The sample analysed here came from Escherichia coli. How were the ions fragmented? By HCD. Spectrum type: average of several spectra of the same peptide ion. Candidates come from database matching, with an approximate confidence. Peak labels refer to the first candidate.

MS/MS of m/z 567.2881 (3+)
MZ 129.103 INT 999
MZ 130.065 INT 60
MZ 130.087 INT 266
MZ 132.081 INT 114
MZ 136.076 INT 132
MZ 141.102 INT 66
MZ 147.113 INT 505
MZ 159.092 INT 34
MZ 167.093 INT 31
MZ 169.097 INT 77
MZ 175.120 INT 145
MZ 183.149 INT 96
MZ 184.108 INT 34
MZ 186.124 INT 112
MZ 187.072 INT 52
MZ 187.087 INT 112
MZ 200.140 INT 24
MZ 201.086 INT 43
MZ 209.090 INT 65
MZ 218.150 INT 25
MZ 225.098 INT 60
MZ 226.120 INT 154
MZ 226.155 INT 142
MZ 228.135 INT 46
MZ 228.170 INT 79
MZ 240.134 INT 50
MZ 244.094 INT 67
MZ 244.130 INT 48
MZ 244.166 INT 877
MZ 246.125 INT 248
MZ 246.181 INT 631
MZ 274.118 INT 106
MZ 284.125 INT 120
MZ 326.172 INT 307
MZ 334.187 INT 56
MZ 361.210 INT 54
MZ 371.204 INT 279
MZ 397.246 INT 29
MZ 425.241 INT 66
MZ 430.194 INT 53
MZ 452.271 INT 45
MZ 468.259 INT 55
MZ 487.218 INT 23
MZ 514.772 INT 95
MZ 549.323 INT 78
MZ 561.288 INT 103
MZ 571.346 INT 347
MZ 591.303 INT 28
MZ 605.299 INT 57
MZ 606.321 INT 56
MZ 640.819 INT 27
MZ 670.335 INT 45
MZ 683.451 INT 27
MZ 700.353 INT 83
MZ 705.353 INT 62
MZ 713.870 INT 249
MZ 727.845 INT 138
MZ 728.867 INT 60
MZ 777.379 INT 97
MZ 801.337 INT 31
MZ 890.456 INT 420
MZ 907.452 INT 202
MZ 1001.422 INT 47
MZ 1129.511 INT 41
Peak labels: 147.113 (y1), 246.181 (y2), 361.210 (y3), 571.346 (y5), 700.353 (y12^2+), 728.867 (y13^2+), 244.130 (b2), 430.194 (b4), 801.337 (b7), 1001.422 (b9), 1129.511 (b10), 670.335 (b12^2+), 727.845 (b13^2+), 777.379 (b14^2+), 129.103 (y1-H2O), 130.087 (y1-NH3), 228.170 (y2-H2O), 226.120 (b2-H2O), 284.125 (b3-NH3), 561.288 (parent-H2O^3+), 326.172 (int. PID), 425.241 (int. PIDV)
Best match: DKGEAE[+57.0215]NEAKPIDVK [50%]; or DKGE[+57.0215]AENEAKPIDVK [30%]; or DKGEAENE[+57.0215]AKPIDVK [15%]
The fragments leave the site open.
Source protein: NADH-quinone oxidoreductase subunit I (nuoI, P0AFD6)
Position in protein: 162-176
Species: Escherichia coli